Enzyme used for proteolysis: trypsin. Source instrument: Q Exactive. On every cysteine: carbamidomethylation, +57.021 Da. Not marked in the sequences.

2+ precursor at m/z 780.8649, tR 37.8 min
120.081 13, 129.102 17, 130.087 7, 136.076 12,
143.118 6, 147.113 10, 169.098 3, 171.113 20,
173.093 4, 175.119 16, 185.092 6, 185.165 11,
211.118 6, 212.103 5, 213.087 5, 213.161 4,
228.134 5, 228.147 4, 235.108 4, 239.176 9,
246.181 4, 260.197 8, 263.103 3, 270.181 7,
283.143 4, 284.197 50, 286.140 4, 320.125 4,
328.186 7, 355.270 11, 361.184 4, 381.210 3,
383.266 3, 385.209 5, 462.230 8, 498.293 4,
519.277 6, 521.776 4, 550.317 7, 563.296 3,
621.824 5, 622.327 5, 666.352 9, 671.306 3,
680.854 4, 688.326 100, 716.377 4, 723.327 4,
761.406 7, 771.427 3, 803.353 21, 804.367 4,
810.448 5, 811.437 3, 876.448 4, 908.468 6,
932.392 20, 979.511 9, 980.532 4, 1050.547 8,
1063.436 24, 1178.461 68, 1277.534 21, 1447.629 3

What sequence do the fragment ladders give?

A precursor at m/z 780.8649 with charge 2+ means a neutral mass of 1559.715 Da.

With water plus a proton (19.018) as the starting point, the y ladder from the C-terminus reads:
y1 175.119: +156.101 = R
y 361.184: +186.065 = a mass that would fit W, or A + D, or E + G
y 462.230: +101.046 = T
y 688.326: +226.096 = a mass that would fit E + P
y 803.353: +115.027 = D
y 932.392: +129.039 = E
y 1063.436: +131.044 = M
y 1178.461: +115.025 = D
y 1277.534: +99.073 = V
y 1447.629: +170.095 = a mass that would fit A + V, or G + L/I
MH+ minus the last y ion: 113.09 = L/I

b ions: N-terminus first, starting mass one proton (1.007):
b2 171.113: +170.106 = a mass that would fit A + V, or G + L/I
b3 284.197: +113.084 = L/I
b4 383.266: +99.069 = V
b5 498.293: +115.027 = D

Between the cleavages of b 171.113 and y 1447.629, by the precursor mass: 57.01 = G

Partial sequence: LGLVDMED[gap 226.096]T[gap 186.065]R. I and L are not distinguished.

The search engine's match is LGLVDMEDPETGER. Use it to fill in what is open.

PE accounts for the 226.096 gap (calc. 226.095).
GE accounts for the 186.065 gap (calc. 186.064).
The peptide's calculated mass is 1559.714 Da.

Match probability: 0.99
Matched peaks: 143.118 [a2]; 171.113 [b2]; 175.119 [y1]; 185.092 [internal-DP-CO]; 185.165 [internal-LV-CO]; 213.087 [internal-DP]; 213.161 [internal-LV]; 270.181 [internal-GLV]; 284.197 [b3]; 328.186 [internal-LVD]; 355.270 [a4]; 361.184 [y3]; 383.266 [b4]; 385.209 [internal-GLVD]; 462.230 [y4]; 498.293 [b5]; 671.306 [y6-NH3]; 688.326 [y6]; 803.353 [y7]; 932.392 [y8]; 1063.436 [y9]; 1178.461 [y10]; 1277.534 [y11]; 1447.629 [y13]